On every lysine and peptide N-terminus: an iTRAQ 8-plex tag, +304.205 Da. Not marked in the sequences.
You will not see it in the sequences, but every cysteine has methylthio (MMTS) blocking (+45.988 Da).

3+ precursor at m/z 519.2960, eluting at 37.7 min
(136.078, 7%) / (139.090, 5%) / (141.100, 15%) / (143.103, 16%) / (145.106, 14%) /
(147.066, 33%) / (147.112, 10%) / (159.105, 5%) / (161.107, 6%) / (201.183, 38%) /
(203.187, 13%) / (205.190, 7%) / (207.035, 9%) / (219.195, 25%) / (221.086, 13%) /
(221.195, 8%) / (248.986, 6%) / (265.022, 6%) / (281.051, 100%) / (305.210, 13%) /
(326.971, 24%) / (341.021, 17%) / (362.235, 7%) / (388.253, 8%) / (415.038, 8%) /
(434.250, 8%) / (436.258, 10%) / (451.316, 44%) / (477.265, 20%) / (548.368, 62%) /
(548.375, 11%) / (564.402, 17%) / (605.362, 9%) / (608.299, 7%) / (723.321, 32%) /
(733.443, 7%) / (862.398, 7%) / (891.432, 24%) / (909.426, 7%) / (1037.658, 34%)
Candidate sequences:
#1 GDMDVSVPK [90%]
Molecular formula: C53[13C]14H114N16[15N]2O21S | Monoisotopic mass: 1554.8537 Da | Matched intensity: 27% | Bond coverage: 7 of 8 | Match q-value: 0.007 | Source protein: Neuroblast differentiation-associated protein AHNAK (AHNAK, Q09666) | Measured neutral mass: 1554.866 Da | Order taken from the database: V5-S6
Explained peaks: {"548.368": "y2", "451.316": "y1", "723.321": "b4", "477.265": "b2", "305.210": "cleaved tag", "909.426": "b6", "362.235": "b1", "608.299": "b3"}

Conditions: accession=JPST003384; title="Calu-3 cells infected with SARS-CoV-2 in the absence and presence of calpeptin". Sample origin: Homo sapiens. Sample conditions: strain: Calu-3; material: cells. The proteins underwent trypsin digestion. Which instrument? TripleTOF 5600.